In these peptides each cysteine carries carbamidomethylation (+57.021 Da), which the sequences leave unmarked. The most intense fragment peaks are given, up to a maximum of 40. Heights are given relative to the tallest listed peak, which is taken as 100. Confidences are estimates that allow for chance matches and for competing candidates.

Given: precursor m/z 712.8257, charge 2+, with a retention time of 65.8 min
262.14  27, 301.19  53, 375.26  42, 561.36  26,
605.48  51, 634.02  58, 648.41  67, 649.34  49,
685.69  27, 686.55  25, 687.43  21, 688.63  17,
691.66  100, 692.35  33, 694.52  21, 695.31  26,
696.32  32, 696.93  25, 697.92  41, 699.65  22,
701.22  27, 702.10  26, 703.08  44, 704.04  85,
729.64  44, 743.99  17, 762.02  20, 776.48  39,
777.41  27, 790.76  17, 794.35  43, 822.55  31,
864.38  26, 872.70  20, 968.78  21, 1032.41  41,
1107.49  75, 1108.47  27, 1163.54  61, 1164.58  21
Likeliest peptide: [+43.0058]-DLDDFQSWLSR
Confidence in the match: 80%
Precursor neutral mass: 1423.637 Da
Identified fragments: 262.14 [y2], 375.26 [y3], 561.36 [y4], 634.02 [y10++], 648.41 [y5], 704.04 [parent-H2O++], 776.48 [y6], 864.38 [b7], 1032.41 [b8-H2O], 1163.54 [b9], 1164.58 [b9 isotope]

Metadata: The sample under study is from Mus musculus. Protease used: trypsin. Acquired on Orbitrap Fusion ETD with CID. Fragment m/z values are accurate only to about 0.5.